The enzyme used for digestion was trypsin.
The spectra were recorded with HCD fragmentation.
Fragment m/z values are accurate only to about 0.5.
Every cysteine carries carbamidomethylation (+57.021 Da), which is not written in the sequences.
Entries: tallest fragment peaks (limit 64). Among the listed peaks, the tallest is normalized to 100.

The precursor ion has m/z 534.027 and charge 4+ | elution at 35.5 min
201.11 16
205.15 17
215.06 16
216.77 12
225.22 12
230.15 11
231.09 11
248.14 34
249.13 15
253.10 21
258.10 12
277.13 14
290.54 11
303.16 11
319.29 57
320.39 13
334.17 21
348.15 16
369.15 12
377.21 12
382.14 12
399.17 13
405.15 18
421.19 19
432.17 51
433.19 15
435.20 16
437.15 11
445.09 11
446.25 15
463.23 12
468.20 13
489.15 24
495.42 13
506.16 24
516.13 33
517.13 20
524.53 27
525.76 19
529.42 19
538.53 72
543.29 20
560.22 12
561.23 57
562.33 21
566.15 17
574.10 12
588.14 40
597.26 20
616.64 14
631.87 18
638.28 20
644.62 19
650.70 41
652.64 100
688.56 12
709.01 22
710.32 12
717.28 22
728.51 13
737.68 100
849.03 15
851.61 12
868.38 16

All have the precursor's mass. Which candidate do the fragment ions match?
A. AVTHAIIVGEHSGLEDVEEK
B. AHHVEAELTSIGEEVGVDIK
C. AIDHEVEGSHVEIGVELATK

C
b and y ions matched in the spectrum: 5 for A, 4 for B and 20 for C.

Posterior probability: 99%
Fragment matches: 248.14 (y2) | 319.29 (y3) | 432.17 (y4) | 561.23 (y5) | 717.28 (y7) | 849.03 (y16^2) | 650.70 (y18^3) | 437.15 (b4) | 566.15 (b5) | 538.53 (b10^2) | 588.14 (b11^2) | 652.64 (b12^2) | 709.01 (b13^2) | 737.68 (b14^2) | 851.61 (b16^2) | 231.09 (y2-17) | 433.19 (y4 iso1) | 562.33 (y5 iso1)